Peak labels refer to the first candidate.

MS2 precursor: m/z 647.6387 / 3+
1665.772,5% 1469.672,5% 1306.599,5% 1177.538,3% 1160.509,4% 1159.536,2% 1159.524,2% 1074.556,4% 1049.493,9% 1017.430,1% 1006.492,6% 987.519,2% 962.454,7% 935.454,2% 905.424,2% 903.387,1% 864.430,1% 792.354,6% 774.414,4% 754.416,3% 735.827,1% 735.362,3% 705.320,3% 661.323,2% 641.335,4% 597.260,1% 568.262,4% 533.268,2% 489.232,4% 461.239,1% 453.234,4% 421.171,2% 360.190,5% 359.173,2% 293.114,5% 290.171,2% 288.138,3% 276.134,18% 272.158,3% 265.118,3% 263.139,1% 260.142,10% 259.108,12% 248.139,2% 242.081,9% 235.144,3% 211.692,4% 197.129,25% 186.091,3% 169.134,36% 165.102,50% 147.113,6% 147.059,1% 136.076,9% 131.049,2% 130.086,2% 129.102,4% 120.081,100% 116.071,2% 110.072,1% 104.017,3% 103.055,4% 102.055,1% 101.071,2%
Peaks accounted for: 120.081 is immonium F; 169.134 is internal PV-CO; 197.129 is internal PV; 276.134 is b2; 259.108 is b2-NH3; 1049.493 is y9; 136.076 is immonium Y; 962.454 is y8; 792.354 is y6; 147.113 is y1; 1665.772 is y14; 360.190 is internal PVY; 293.114 is internal YE; 1306.599 is y11; 1469.672 is y12; 1160.509 is y10-NH3; 489.232 is internal PVYE; 453.234 is y3; 129.102 is y1-H2O; 568.262 is y4; 265.118 is internal YE-CO; 1177.538 is y10; 705.320 is y5; 235.144 is internal VY-CO; 272.158 is y2-H2O; 290.171 is y2; 130.086 is y1-NH3; 421.171 is internal YEQ; 248.139 is a2; 101.071 is immonium Q; 905.424 is y7; 1159.536 is y10-H2O; 735.827 is b13-H2O^2+; 263.139 is internal VY; 110.072 is immonium H; 102.055 is immonium E
Likeliest peptide: FQPVYEQSGLSHDYE(me)K (confidence 90%)
Mods: methylation on E15 | Molecular formula: C88H125N21O29 | Bonds covered: 13 of 15 | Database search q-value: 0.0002 | Protein match: 2-oxoglutarate dehydrogenase E1 component (odhA, P23129) | Protein's organism: Bacillus subtilis | Observed mass: 1939.894 Da | Order not fixed by the main ion series: F1-Q2, P3-V4

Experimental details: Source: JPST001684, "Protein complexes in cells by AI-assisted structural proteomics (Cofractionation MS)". This sample is of Bacillus subtilis subsp. subtilis str. 168 origin. Sample details: strain: 168. Protease: trypsin. Instrument used: Q Exactive.